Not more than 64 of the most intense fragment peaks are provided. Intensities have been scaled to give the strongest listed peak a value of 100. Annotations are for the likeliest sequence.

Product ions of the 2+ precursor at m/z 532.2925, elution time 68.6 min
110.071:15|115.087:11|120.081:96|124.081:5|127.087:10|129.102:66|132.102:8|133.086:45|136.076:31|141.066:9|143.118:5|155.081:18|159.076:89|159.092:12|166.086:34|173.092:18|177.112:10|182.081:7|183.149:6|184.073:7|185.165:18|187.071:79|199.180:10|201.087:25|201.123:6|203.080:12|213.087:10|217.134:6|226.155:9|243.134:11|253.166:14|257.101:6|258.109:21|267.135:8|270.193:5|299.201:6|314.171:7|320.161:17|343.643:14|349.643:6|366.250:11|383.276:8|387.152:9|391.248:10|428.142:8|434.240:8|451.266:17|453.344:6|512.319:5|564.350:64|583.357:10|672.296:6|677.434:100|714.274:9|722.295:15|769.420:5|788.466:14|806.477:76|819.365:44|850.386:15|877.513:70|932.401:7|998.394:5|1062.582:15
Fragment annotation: imm. Y = 136.08, a2 = 159.08, internal AE-CO = 173.09, y1 = 182.08, b2 = 187.07, internal AE = 201.09, internal EL = 243.13, b3 = 258.11, internal LR = 270.19, internal AEL = 314.17, internal LLR = 383.28, b4 = 387.15, y3-NH3 = 434.24, y3 = 451.27, internal ELLR = 512.32, y4 = 564.35, y5 = 677.43, b7 = 769.42, y6-H2O = 788.47, y6 = 806.48, y7 = 877.51
Possible identities: {"DAAELLRLY": 0.99}
Molecular formula: C48H78N12O15
Error: -0.5 ppm
Share of listed intensity explained: 50%
Cleavages seen: 7 of 8
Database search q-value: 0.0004
Source protein: Nuclear pore complex protein Nup160 (NUP160, Q12769)
Organism: Homo sapiens
Order not shown by the fragments: D1-A2

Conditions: In terms of species, the sample is from Homo sapiens. Conditions of this sample: material: lung tumor tissue; clinical group: non-small cell lung carcinoma; extract: MHC class I immunoprecipitation (W6/32), eluted peptides. These peptides were analyzed without prior protease digestion. Measurements were performed with orbitrap as the instrument.